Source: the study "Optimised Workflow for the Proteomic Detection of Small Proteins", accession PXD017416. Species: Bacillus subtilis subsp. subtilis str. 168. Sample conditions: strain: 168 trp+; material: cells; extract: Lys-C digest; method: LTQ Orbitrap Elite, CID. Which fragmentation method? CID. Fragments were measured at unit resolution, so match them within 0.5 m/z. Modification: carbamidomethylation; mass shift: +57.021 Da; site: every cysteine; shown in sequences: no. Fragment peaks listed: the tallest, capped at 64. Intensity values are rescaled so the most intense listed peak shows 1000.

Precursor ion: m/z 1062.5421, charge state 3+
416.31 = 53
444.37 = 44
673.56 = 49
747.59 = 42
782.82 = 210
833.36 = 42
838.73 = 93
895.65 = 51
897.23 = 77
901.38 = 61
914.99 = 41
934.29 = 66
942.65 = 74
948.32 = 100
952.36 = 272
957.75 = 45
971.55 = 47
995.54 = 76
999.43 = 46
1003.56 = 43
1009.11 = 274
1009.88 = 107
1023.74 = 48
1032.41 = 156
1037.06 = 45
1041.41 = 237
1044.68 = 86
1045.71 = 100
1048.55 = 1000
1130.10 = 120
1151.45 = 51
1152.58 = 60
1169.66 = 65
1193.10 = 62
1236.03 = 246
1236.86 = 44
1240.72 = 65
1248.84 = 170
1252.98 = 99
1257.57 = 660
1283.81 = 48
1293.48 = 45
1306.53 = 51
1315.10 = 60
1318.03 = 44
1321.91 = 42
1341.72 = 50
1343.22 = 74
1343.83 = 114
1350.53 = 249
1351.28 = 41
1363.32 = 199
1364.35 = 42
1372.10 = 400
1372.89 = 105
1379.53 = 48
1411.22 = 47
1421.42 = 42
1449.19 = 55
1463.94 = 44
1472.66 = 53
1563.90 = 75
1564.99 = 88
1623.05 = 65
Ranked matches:
#1 AMAAVGGDPDK[Carbamyl]INPEIPVDLVIDHSVQVDK (about even)
Neutral mass: 3184.604 Da
Fragment annotation: 1252.98 y11, 1563.90 y14, 782.82 y14++, 952.36 y17++, 1009.11 y18++, 1257.57 y22++, 1343.22 y24++, 1372.10 y25++, 1421.42 y26++, 948.32 y26+++, 444.37 b5, 1169.66 b12, 1130.10 b22++, 1152.58 b12-NH3, 838.73 y22+++ or y15++, 1564.99 y14 isotope